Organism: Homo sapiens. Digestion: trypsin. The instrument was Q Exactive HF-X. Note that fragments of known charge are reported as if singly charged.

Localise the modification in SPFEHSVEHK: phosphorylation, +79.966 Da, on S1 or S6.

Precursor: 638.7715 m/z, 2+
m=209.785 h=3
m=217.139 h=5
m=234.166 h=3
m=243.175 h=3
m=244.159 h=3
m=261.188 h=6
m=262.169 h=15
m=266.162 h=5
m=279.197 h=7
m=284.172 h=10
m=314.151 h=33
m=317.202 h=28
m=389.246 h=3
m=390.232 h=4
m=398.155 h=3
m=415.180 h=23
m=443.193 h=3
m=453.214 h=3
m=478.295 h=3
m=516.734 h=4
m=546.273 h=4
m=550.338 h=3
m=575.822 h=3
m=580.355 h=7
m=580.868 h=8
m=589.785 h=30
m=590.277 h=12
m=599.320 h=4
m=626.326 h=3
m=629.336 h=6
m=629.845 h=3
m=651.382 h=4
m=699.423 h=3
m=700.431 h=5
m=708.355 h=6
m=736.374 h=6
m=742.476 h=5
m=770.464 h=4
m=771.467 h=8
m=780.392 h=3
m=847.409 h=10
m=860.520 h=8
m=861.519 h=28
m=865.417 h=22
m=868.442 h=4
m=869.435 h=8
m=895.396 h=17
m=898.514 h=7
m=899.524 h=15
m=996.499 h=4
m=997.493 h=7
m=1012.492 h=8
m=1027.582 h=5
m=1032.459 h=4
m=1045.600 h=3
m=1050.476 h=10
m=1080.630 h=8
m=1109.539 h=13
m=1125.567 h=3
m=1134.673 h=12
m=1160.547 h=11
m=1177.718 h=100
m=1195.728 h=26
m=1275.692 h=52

A fit to y7 at 865.417, y8 at 1012.492 and y9 at 1109.539 is obtained with S1 and not with S6. The modification is placed on S1, which gives S(ph)PFEHSVEHK.

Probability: 0.99
Annotation: 284.172 y2; 599.320 y5; 736.374 y6; 865.417 y7; 1012.492 y8; 1109.539 y9; 266.162 y2-H2O; 847.409 y7-H2O; 546.273 y9-H2O^2; 314.151 b3-H3PO4; 443.193 b4-H3PO4; 895.396 b8-H3PO4; 1032.459 b9-H3PO4; 516.734 b9-H3PO4^2; 589.785 parent-H3PO4^2; 453.214 int(EHSV)